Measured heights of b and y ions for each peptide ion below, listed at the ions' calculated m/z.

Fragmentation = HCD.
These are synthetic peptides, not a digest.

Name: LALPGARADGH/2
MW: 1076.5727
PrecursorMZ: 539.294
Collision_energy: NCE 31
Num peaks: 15
156.08 19 y1
185.13 39 b2
213.10 7 y2
298.21 7 b3
342.16 1 y7 2+
390.69 100 y8 2+
447.23 33 y9 2+
482.75 5 y10 2+
626.30 1 y6
683.32 7 y7
780.37 83 y8
865.49 3 b9
893.46 6 y9
922.51 3 b10
964.50 3 y10

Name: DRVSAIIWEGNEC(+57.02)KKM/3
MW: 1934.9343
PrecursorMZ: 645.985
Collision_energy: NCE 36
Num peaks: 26
150.06 9 y1
272.14 3 b2
278.15 19 y2
283.64 1 y4 2+
321.68 3 b6 2+
371.20 1 b3
378.22 1 b7 2+
405.19 2 y6 2+
406.25 11 y3
433.70 10 y7 2+
458.24 3 b4
471.26 6 b8 2+
498.22 4 y8 2+
529.27 51 b5
566.28 9 y4
591.26 6 y9 2+
642.36 100 b6
647.80 2 y10 2+
695.32 4 y5
755.44 72 b7
809.36 3 y6
866.39 20 y7
941.52 12 b8
995.43 13 y8
1070.56 2 b9
1181.51 3 y9

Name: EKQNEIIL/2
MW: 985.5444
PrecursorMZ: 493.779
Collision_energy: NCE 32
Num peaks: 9
132.10 100 y1
245.19 64 y2
258.14 13 b2
315.15 6 b5 2+
386.20 9 b3
500.25 11 b4
629.29 79 b5
742.37 83 b6
855.46 19 b7

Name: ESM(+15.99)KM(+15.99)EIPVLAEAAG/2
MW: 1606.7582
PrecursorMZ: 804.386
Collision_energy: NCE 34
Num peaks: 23
147.08 30 y2
217.08 3 b2
218.11 24 y3
347.16 7 y4
364.12 6 b3
418.19 22 y5
441.19 19 b7 2+
489.72 76 b8 2+
492.21 6 b4
531.28 7 y6
539.25 88 b9 2+
595.79 56 b10 2+
631.31 46 b11 2+
639.25 10 b5
695.83 6 b12 2+
696.35 5 y13 2+
727.40 13 y8
768.29 28 b6
881.37 100 b7
978.43 3 b8
1077.50 53 b9
1190.58 13 b10
1261.62 6 b11

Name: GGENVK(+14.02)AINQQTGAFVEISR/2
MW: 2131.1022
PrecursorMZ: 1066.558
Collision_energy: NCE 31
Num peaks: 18
358.14 14 b4
375.24 15 y3
457.20 21 b5
504.28 22 y4
670.35 80 b7
750.41 13 y6
783.44 57 b8
838.46 89 y15 2+
878.47 17 y8
887.99 46 y16 2+
897.48 15 b9
945.02 23 y17 2+
979.52 21 y9
1009.54 15 y18 2+
1235.64 21 y11
1349.68 100 y12
1462.76 66 y13
1533.80 100 y14

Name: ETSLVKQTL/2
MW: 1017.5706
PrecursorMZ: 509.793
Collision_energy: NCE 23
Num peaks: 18
132.10 58 y1
231.10 35 b2
233.15 42 y2
318.13 8 b3
351.23 6 y6 2+
361.21 10 y3
394.75 9 y7 2+
431.21 7 b4
444.25 12 b8 2+
445.27 5 y8 2+
489.30 100 y4
530.28 7 b5
588.37 71 y5
701.46 18 y6
786.44 18 b7
788.49 74 y7
887.48 27 b8
889.54 4 y8

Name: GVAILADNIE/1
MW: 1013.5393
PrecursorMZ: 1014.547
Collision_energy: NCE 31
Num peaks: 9
157.10 13 b2
228.13 100 b3
341.22 79 b4
375.19 6 y3
454.30 21 b5
525.34 13 b6
640.37 22 b7
754.41 5 b8
867.49 12 b9

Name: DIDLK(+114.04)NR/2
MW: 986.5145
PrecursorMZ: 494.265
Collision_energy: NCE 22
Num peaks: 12
175.12 3 y1
229.12 34 b2
289.16 14 y2
322.70 3 y4 2+
344.15 29 b3
380.21 32 y5 2+
436.75 11 y6 2+
457.23 7 b4
531.30 33 y3
644.38 21 y4
699.37 6 b5
759.41 100 y5